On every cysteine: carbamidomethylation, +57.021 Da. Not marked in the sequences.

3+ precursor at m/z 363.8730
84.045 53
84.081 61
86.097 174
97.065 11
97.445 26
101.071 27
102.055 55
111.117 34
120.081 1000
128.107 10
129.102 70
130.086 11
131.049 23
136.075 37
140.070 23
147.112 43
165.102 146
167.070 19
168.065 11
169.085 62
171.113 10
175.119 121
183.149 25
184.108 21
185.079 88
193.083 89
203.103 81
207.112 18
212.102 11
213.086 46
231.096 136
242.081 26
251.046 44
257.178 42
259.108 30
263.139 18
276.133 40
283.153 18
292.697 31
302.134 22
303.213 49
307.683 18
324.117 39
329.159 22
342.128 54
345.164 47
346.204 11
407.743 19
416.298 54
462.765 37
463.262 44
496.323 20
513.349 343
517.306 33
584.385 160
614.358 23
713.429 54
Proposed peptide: FQTEAPLKR
Reliability: high, 99%
Molecular formula: C49H80N14O14
Monoisotopic mass: 1088.5978 Da
Bond coverage: 7 of 8
Source protein: Calcium-transporting ATPase (Atp2b4, E9Q828)
Peak assignments: E-H2O immonium (84.045) | K-NH3 immonium (84.081) | L/I immonium (86.097) | Q immonium (101.071) | E immonium (102.055) | F immonium (120.081) | y1 (175.119) | int(TE-CO) (203.103) | int(TE-H2O) (213.086) | int(TE) (231.096) | y4(2+) (257.178) | b2-NH3 (259.108) | b2 (276.133) | y5(2+) (292.697) | int(TEA) (302.134) | y2 (303.213) | y7(2+) (407.743) | y3 (416.298) | y8-H2O(2+) (462.765) | y8-NH3(2+) (463.262) | y4-NH3 (496.323) | y4 (513.349) | y5 (584.385) | y6 (713.429)

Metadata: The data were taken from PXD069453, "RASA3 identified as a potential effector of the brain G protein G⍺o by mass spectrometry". The material is from Mus musculus. The study asks whether activated Gαo directly binds effector proteins in the brain. Gαo complexes were immunopurified from mouse brain lysates pretreated with GDP or GTPγS, with control IgG immunoprecipitations as negative controls, in triplicate, and analysed by LC-MS/MS to find proteins enriched with active Gαo. Experimental condition: material: whole brain lysate immunoprecipitate; treatment: anti-Gαo IP, GDP; dose: 100 µM nucleotide; extract: gel plug in-gel tryptic digest. Proteolysis was carried out with trypsin. Fragmentation was carried out by HCD, with Q Exactive Plus as the instrument.